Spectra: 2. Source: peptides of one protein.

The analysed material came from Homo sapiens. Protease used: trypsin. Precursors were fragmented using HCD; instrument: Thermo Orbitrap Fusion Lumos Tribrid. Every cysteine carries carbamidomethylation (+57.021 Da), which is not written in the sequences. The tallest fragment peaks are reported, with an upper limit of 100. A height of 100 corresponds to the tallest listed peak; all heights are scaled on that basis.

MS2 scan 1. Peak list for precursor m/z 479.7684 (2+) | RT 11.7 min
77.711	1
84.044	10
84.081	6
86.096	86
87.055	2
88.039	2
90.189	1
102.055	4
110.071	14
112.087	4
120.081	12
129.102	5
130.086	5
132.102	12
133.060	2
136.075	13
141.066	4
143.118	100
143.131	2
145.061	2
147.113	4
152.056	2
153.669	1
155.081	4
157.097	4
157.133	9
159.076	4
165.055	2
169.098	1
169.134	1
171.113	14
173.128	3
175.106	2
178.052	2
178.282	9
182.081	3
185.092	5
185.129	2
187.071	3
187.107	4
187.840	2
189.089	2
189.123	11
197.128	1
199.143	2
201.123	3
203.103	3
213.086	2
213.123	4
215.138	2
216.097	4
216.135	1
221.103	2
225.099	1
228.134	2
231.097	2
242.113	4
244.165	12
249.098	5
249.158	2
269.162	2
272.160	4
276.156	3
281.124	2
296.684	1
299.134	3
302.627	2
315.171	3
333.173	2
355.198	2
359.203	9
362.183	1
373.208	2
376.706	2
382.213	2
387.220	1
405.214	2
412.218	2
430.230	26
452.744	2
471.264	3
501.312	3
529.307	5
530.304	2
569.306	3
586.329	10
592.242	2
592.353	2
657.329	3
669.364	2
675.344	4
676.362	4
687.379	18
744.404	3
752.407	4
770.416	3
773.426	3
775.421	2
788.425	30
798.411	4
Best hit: GLTTRPGSGL (99%)
Peak labels:
m/z 86.10: Imm-L/I
m/z 112.09: Imm-R-NH3
m/z 132.10: y1
m/z 143.12: a2
m/z 145.06: int(GS)
m/z 155.08: int(PG)
m/z 171.11: b2
m/z 175.11: int(TT-CO)
m/z 185.09: int(TT-H2O)
m/z 189.12: y2
m/z 197.13: int(LT-H2O)
m/z 203.10: int(TT)
m/z 215.14: int(LT)
m/z 242.11: int(PGS)
m/z 244.17: a3
m/z 272.16: b3
m/z 276.16: y3
m/z 299.13: int(PGSG)
m/z 333.17: y4
m/z 355.20: b4-H2O
m/z 359.20: int(TTR)
m/z 373.21: b4
m/z 376.71: b8-H2O^2
m/z 405.21: b9-H2O^2
m/z 412.22: y5-H2O
m/z 430.23: y5
m/z 501.31: a5
m/z 529.31: b5
m/z 569.31: y6-NH3
m/z 586.33: y6
m/z 669.36: y7-H2O
m/z 687.38: y7
m/z 752.41: b8-H2O
m/z 770.42: b8
m/z 788.43: y8

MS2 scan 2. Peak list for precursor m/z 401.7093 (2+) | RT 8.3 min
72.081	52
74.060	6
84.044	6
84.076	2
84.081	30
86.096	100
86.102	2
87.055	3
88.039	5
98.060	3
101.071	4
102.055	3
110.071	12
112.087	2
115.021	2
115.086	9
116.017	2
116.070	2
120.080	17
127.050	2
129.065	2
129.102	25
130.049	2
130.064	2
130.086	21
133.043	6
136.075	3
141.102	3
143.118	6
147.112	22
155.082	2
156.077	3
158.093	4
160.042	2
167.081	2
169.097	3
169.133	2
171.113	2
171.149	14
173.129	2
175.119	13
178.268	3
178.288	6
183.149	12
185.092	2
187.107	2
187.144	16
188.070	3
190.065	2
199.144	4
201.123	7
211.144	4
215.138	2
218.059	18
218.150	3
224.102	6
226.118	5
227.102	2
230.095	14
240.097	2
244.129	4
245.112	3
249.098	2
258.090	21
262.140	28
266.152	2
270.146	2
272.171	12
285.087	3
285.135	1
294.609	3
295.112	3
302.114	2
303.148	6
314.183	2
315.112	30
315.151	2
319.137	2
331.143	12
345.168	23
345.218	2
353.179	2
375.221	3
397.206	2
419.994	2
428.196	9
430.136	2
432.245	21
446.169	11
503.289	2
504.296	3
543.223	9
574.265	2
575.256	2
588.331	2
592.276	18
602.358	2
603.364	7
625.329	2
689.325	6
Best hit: LPCGIDK (99%)
Peak labels:
m/z 84.08: Imm-K-NH3
m/z 86.10: Imm-L/I
m/z 88.04: Imm-D
m/z 129.10: y1-H2O
m/z 130.09: y1-NH3
m/z 133.04: Imm-C(cam)
m/z 147.11: y1
m/z 183.15: a2
m/z 211.14: b2
m/z 244.13: y2-H2O
m/z 245.11: y2-NH3
m/z 262.14: y2
m/z 315.11: int(PCG)
m/z 331.14: int(CGI)
m/z 345.17: y6^2
m/z 375.22: y3
m/z 428.20: b4
m/z 432.25: y4
m/z 446.17: int(CGID)
m/z 543.22: int(PCGID)
m/z 574.27: y5-H2O
m/z 592.28: y5
m/z 689.33: y6

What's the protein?
Amyloid-beta precursor protein (APP, P05067).

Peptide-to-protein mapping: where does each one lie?
LPCGIDK (172-178), GLTTRPGSGL (649-658).

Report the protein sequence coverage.
That is 17 of 770 residues, so 2%.